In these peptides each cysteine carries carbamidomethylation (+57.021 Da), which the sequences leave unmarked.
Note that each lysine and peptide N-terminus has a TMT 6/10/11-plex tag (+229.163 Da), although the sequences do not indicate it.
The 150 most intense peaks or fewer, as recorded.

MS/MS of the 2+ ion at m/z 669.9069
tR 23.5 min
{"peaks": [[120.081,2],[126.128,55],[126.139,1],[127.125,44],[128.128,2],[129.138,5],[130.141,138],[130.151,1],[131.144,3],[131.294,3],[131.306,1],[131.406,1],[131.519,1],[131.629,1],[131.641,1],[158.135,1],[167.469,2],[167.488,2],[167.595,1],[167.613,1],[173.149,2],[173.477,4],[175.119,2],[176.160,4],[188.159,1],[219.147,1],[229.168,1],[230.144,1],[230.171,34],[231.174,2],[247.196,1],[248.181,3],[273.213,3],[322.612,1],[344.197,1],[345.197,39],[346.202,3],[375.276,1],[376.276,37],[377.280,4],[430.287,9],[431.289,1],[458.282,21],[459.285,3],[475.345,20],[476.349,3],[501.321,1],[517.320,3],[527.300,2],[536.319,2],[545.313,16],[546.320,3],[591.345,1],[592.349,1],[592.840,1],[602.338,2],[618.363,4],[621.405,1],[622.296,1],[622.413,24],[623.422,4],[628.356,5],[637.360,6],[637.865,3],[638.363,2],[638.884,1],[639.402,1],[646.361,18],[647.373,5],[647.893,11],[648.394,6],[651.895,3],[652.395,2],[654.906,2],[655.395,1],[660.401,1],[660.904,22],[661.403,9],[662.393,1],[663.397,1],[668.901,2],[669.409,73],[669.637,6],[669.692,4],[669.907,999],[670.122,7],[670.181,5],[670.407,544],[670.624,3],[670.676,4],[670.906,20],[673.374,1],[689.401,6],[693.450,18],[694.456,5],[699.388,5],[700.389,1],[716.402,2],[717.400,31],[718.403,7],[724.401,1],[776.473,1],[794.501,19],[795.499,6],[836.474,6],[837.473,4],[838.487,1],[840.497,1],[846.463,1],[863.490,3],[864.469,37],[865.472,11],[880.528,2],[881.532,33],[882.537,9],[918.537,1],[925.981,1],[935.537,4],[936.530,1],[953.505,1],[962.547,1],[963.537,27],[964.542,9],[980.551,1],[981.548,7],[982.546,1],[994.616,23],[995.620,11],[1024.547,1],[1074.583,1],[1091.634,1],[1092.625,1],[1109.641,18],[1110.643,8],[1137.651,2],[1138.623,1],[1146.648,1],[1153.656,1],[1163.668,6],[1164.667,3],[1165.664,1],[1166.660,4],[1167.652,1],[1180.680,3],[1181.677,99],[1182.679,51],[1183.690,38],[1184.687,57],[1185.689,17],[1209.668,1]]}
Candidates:
- DLSTAFVK (confidence 99%)
Elemental formula: C56[13C]8H105N11[15N]2O17
Theoretical neutral mass: 1337.7960 Da
Error: +2.4 ppm
From protein: 38 kDa ribosome-associated protein (Rap38, Q6Y682)
Neutral mass: 1337.799 Da
Labelled peaks: 376.276: y1+, 475.345: y2+, 622.413: y3+, 693.450: y4+, 794.501: y5+, 881.532: y6+, 994.616: y7+, 345.197: b1+, 458.282: b2+, 545.313: b3+, 646.361: b4+, 717.400: b5+, 864.469: b6+, 963.537: b7+, 527.300: b3-H2O+, 628.356: b4-H2O+, 699.388: b5-H2O+, 846.463: b6-H2O+, 430.287: a2+, 517.320: a3+, 618.363: a4+, 689.401: a5+, 836.474: a6+, 935.537: a7+, 660.904: parent-H2O++, 669.907: parent++, 120.081: Imm-F, 230.171: intact tag, 126.128: tag reporter, 127.125: tag reporter, 128.128: tag reporter, 129.138: tag reporter, 130.141: tag reporter, 131.144: tag reporter, 231.174: intact tag iso1, 346.202: b1+ iso1, 377.280: y1+ iso1, 431.289: a2+ iso1, 459.285: b2+ iso1, 476.349: y2+ iso1, 546.320: b3+ iso1, 661.403: parent-H2O++ iso1, 670.407: parent++ iso1, 670.906: parent++ iso2, 694.456: y4+ iso1, 700.389: b5-H2O+ iso1, 718.403: b5+ iso1, 795.499: y5+ iso1, 837.473: a6+ iso1, 865.472: b6+ iso1, 882.537: y6+ iso1, 964.542: b7+ iso1, 995.620: y7+ iso1

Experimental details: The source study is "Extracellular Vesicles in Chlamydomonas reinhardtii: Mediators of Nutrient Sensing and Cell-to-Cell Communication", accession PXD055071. Sample: Chlamydomonas reinhardtii. Sample details: material: extracellular vesicles from culture medium. The protease used was trypsin. The fragmentation method was HCD, and the measurements were made on Orbitrap Fusion.